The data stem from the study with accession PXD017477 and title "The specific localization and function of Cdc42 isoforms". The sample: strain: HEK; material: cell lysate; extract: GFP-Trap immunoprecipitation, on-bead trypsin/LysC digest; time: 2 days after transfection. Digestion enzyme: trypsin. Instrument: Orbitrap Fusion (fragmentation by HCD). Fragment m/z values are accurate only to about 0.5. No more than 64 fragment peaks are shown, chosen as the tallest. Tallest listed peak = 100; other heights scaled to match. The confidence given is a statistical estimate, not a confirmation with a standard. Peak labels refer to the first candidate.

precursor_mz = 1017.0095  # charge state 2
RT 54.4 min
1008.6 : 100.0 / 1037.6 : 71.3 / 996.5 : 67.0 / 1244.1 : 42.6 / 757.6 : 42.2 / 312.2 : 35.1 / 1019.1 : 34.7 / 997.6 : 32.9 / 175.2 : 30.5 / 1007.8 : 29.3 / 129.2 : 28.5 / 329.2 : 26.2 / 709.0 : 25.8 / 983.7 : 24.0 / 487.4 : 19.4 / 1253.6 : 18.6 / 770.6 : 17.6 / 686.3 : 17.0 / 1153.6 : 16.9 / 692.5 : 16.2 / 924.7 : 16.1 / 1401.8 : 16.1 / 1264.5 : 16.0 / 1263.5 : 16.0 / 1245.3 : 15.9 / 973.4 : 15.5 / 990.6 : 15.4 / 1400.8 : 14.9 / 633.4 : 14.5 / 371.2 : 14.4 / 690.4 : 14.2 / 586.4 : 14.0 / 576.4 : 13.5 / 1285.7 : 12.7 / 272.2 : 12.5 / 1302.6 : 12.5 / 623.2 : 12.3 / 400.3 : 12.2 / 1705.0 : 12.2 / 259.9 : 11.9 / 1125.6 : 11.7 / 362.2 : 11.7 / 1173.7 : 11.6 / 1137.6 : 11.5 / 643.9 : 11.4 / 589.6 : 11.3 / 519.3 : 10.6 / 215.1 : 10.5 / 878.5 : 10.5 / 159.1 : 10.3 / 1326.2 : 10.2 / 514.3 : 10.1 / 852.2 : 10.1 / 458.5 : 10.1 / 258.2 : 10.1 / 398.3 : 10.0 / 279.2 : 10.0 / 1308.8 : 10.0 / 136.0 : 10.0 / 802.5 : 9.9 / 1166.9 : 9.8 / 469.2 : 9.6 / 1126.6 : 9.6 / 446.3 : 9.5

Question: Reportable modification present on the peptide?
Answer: None to report.

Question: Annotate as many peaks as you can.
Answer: y1 175.2; y2-NH3 215.1; y3-NH3 312.2; y3 329.2; y4 400.3; y5 or b4-NH3 487.4; b9++ 519.3; y6 586.4; b5 633.4; y8 770.6; y10 996.5; y10 isotope 997.6; b9 1037.6; y11 1125.6; y11 isotope 1126.6; y13 1253.6; b11 1263.5; b11 isotope 1264.5; y14 1400.8; y14 isotope 1401.8; b16 1705.0

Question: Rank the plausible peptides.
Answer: AFREEFGAEPELAVSAPGR (99%)

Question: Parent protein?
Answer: Galactokinase (GALK1, P51570), residues 19 to 37.

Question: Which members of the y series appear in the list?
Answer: y1, y3, y4, y6, y8, y10, y11, y13 and y14.